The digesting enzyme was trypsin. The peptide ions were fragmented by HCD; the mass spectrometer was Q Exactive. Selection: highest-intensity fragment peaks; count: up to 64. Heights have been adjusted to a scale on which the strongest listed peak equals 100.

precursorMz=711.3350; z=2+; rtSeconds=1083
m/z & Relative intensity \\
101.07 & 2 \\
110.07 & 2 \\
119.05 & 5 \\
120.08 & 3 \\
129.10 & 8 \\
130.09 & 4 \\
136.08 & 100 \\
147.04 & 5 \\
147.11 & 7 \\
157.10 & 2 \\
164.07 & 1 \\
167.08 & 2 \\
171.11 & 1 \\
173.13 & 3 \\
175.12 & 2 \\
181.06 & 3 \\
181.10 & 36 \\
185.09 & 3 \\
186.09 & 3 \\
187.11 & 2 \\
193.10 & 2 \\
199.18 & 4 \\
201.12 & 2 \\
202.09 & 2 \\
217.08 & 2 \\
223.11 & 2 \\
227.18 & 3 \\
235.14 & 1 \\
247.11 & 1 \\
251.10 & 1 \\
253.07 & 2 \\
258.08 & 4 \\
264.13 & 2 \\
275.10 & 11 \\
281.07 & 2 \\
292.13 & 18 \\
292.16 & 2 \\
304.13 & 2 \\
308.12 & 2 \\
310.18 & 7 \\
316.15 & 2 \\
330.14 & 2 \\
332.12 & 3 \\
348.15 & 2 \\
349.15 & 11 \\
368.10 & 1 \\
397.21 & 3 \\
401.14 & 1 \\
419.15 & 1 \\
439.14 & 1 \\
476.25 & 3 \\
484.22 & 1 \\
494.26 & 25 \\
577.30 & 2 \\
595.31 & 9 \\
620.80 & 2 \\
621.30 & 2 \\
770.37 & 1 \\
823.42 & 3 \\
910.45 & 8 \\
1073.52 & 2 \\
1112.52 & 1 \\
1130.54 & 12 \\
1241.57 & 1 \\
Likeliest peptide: YQGYSLDTPSYK
Posterior probability: 99%
Theoretical neutral mass: 1420.6511 Da
Mass error: +3.1 ppm
Matched intensity: 75%
Bonds covered: 9 of 11
Peak identities: 136.08 = immonium Y | 494.26 = y4 | 292.13 = b2 | 1130.54 = y10 | 349.15 = b3 | 275.10 = b2-NH3 | 595.31 = y5 | 129.10 = y1-H2O | 910.45 = y8 | 310.18 = y2 | 147.11 = y1 | 130.09 = y1-NH3 | 332.12 = b3-NH3 | 823.42 = y7 | 397.21 = y3 | 173.13 = internal SL-CO | 185.09 = internal PS | 476.25 = y4-H2O | 186.09 = internal QG | 330.14 = internal PSY-H2O | 201.12 = internal SL | 621.30 = y11-H2O^2+ M+1 | 167.08 = internal PS-H2O | 348.15 = internal PSY | 620.80 = y11-H2O^2+ | 1073.52 = y9 | 577.30 = y5-H2O | 316.15 = internal SLD | 223.11 = internal YS-CO | 101.07 = immonium Q | 217.08 = internal DT | 157.10 = internal PS-CO | 292.16 = y2-H2O | 308.12 = internal GYS | 264.13 = a2 | 1112.52 = y10-H2O | 1241.57 = y11-NH3 | 251.10 = internal YS